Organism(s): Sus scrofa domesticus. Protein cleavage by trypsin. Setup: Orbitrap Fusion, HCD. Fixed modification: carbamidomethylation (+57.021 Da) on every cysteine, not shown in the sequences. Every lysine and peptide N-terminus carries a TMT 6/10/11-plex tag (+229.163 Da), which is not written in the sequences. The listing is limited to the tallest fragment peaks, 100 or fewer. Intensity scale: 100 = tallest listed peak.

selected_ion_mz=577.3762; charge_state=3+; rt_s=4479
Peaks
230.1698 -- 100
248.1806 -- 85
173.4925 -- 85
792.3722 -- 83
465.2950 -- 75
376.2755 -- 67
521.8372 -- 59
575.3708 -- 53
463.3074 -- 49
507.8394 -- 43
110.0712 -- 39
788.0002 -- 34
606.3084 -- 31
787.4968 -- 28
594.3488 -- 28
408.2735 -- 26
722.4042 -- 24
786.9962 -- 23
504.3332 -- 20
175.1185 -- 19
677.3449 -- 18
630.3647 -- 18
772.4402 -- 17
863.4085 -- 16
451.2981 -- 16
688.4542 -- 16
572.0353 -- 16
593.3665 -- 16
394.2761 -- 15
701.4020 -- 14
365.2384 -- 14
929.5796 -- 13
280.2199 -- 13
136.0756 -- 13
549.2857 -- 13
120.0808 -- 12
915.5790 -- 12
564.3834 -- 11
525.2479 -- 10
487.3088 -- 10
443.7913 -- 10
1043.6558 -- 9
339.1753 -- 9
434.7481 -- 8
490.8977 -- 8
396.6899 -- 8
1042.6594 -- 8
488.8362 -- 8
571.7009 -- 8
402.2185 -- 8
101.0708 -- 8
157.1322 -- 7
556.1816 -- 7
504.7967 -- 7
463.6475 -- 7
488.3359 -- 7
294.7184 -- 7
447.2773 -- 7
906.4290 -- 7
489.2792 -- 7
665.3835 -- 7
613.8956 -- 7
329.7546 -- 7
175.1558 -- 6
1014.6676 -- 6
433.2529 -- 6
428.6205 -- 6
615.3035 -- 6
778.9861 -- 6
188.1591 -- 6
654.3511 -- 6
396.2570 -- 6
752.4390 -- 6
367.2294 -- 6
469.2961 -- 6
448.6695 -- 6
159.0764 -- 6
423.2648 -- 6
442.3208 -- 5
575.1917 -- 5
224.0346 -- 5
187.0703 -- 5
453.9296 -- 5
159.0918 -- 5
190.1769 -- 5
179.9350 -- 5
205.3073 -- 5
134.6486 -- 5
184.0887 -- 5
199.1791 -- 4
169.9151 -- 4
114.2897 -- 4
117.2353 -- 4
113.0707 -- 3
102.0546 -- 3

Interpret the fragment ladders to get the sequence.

Neutral mass 1729.107 Da (precursor m/z 577.3762, 3+).

Beginning at water plus a proton (19.018), read the y ions from the C-terminus:
y1 376.2755: +357.2577 = K(+229.16)
y2 504.3332: +128.0577 = Q
y3 575.3708: +71.0376 = A
y4 688.4542: +113.0834 = L/I
y6 915.5790: +227.1248 = possibly A + R, or L/I + N, or Q + V (order not shown)
Last y ion to whole peptide (MH+): 814.54 = a gap, not read here

Series: b; read from: N-terminus; start: a proton (1.007):
b(n) 929.5796: +928.5723 = a gap, not read here
b(n) 1042.6594: +113.0798 = L/I

Between the cleavages of b 929.5796 and y 915.5790, by the precursor mass: 114.04 = N

These singly charged ions give only part of the sequence: [gap 814.54]NLLAQK. Each L may be isoleucine.

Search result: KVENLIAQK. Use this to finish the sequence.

[+229.1629]-K[+229.1629]VE accounts for the 814.54 gap (calc. 814.532).
The whole peptide comes to 1729.107 Da, against 1729.107 measured.

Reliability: 99%
Explained peaks:
- cleaved tag, 230.1698
- b4++, 465.2950
- y1+, 376.2755
- b5++, 521.8372
- y3+, 575.3708
- b3++, 408.2735
- y2+, 504.3332
- y4+, 688.4542
- b4+, 929.5796
- y6+, 915.5790
- y2-NH3+, 487.3088
- b5+ 13C, 1043.6558
- b5+, 1042.6594
- prec-NH3+++, 571.7009
- Q immonium, 101.0708
- b7++, 613.8956
- a5+, 1014.6676
- E immonium, 102.0546